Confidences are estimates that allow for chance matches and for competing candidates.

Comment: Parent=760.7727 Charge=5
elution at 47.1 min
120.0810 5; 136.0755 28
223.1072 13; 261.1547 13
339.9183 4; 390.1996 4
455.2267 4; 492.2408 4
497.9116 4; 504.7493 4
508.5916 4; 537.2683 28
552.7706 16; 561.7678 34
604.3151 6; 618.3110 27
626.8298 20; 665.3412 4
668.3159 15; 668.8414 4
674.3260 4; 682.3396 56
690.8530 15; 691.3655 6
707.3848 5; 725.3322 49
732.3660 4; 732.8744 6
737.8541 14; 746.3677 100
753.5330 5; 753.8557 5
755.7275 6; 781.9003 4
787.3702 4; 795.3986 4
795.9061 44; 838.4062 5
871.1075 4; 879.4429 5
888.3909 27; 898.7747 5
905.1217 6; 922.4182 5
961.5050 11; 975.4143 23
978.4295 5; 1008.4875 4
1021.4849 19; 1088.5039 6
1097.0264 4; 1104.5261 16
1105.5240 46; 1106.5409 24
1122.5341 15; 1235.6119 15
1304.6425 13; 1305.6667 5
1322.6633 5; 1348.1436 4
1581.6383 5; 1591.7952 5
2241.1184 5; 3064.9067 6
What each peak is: 120.0810 = immonium F, 136.0755 = immonium Y, 261.1547 = y2+, 390.1996 = y3+, 455.2267 = b12+++, 497.9116 = b13+++, 504.7493 = b9++, 537.2683 = y4+, 552.7706 = b10-H2O++, 561.7678 = b10++, 618.3110 = b11++, 668.3159 = y5+, 682.3396 = b12++, 725.3322 = y6+, 737.8541 = b13-NH3++, 746.3677 = b13++, 795.3986 = b21+++, 795.9061 = b14++, 871.1075 = b23+++, 879.4429 = b8+, 888.3909 = y7+, 975.4143 = y8+, 1008.4875 = b9+, 1088.5039 = y9+, 1097.0264 = y19-NH3++, 1104.5261 = b10-H2O+, 1105.5240 = y19++, 1122.5341 = b10+, 1235.6119 = b11+, 1348.1436 = b24-NH3++
Potential peptides:
#1 SGLFHSHLENLQQVPTSELHEQVTLSYGMFENK	almost certain, 99%
Mods: none
Formula: C168H255N45O54S
Organism: Homo sapiens
Measured neutral mass: 3798.827 Da
Residues whose order the peaks leave open: S1-L8, P15-E21, Q22-V23, N32-K33

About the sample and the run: The specimen is from Homo sapiens. The enzyme used for digestion was trypsin. Frag. method: HCD.